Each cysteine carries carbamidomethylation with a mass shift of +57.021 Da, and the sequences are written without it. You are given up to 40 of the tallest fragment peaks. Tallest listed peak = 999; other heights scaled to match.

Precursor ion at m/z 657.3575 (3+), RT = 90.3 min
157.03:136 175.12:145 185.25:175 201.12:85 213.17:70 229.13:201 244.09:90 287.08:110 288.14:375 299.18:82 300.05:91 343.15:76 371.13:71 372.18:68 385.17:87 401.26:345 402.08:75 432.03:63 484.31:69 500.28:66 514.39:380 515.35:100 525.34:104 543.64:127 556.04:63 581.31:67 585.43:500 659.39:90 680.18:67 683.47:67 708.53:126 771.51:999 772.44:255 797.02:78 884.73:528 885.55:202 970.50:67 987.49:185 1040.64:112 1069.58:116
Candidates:
1) ALNEQSTADGVLDAALLIR | high
Chemical formula: C84H144N24O30 | Error: +1.3 ppm | Explained intensity: 70% | Backbone bonds with an ion: 11 of 18 | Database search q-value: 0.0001 | Observed mass: 1969.051 Da
Annotation:
157.03	y_1-H2O or a_2
175.12	y_1
185.25	b_2
201.12	y_3++
288.14	y_2
299.18	b_3
401.26	y_3
402.08	y_3 iso1
514.39	y_4
515.35	y_4 iso1
543.64	b_11++
585.43	y_5
771.51	y_7
772.44	y_7 iso1
884.73	y_8 or y_17-H2O++
970.50	b_10-NH3
987.49	b_10
1040.64	y_10

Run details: The sample was prepared from Methylorubrum extorquens PA1. Sample details: strain: PA1; material: bacterial cells. Peptides were produced with trypsin as the protease. The peptide ions were fragmented by HCD; the mass spectrometer was Orbitrap Fusion. MS2 resolution: low (0.5 m/z tolerance).